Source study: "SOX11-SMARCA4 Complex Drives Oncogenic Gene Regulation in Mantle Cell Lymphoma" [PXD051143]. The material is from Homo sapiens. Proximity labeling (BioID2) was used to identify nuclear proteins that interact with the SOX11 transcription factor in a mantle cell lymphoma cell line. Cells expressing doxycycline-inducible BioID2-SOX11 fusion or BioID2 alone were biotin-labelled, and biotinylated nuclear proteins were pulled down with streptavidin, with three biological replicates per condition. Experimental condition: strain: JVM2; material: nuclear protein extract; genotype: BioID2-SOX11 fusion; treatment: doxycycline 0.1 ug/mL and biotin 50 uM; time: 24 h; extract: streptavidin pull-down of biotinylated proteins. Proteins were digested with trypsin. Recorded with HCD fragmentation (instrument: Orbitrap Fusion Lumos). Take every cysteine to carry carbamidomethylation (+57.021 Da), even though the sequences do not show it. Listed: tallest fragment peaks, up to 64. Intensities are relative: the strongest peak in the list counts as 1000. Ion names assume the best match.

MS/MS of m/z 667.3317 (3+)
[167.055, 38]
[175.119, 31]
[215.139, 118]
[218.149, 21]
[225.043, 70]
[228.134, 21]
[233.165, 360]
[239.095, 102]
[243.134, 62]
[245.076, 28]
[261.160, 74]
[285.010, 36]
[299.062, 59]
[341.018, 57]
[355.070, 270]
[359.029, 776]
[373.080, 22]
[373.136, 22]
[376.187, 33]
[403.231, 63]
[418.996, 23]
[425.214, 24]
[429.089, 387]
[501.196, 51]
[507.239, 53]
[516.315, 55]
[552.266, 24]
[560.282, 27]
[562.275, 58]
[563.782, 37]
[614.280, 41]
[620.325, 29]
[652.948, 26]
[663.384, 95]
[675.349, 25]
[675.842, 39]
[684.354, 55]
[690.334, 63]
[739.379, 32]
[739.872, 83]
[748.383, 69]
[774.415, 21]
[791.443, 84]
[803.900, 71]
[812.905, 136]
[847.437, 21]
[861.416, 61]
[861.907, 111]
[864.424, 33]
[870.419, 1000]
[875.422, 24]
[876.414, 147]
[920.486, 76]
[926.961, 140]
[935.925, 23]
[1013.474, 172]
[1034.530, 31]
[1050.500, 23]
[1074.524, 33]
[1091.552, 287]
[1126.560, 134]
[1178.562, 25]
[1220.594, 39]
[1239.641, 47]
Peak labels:
y1+	175.12
y3+	425.21
y4+	562.28
y5+	690.33
y6+	876.41
y7+	1013.47
y7++	507.24
y8+	1126.56
y8++	563.78
y9+	1239.64
y9++	620.33
y10++	684.35
y11++	748.38
y12++	812.91
y13++	870.42
y14++	926.96
b2+	261.16
b3+	376.19
y10-H2O++	675.35
y10-NH3++	675.84
y11-H2O++	739.38
y11-NH3++	739.87
y12-H2O++	803.90
y13-NH3++	861.91
b13-NH3++	861.42
a2+	233.17
internal DE	245.08
internal DEQ	373.14
internal DEQQ	501.20
ID: FIDEQQILHWQHYSR
Probability correct: 99%
PTMs: none
Elemental formula: C92H130N26O25
Monoisotopic mass: 1998.9700 Da
Bonds covered: 13 of 14
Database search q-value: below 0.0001
Protein match: Mediator of RNA polymerase II transcription subunit 31 (MED31, Q9Y3C7)
Species: Homo sapiens